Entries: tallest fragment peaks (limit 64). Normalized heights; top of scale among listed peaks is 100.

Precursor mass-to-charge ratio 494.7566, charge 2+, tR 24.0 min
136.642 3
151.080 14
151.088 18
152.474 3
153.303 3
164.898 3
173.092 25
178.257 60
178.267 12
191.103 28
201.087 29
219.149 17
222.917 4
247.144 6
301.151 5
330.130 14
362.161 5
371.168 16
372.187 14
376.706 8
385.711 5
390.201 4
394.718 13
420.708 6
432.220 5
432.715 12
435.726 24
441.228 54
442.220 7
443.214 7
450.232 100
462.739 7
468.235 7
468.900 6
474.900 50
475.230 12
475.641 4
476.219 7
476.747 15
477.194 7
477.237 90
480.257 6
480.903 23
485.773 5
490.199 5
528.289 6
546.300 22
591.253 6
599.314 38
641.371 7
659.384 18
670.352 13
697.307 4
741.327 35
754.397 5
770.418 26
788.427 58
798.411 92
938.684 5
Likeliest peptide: AEELRAQTA
Est. probability: 0.99
Modifications: none | Intensity explained: 53% | Cleavages seen: 7 of 8 | Protein's organism: Homo sapiens | Measured neutral mass: 987.499 Da | Order not shown by the fragments: A1-E2
Assignments: y2 191.103 | y4 390.201 | y5 546.300 | y6 659.384 | y7 788.427 | y7^2 394.718 | b2 201.087 | b3 330.130 | b4 443.214 | b5 599.314 | b6 670.352 | b7 798.411 | b8^2 450.232 | y3-H2O 301.151 | y4-H2O 372.187 | y5-H2O 528.289 | y6-H2O 641.371 | y7-H2O 770.418 | y7-H2O^2 385.711 | b8-H2O^2 441.228 | a2 173.092

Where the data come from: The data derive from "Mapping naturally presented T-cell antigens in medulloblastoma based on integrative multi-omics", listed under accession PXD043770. The sample was prepared from Homo sapiens. The peptides were analyzed without enzymatic digestion. Peptides were fragmented with CID and the spectra were recorded on Orbitrap Fusion Lumos.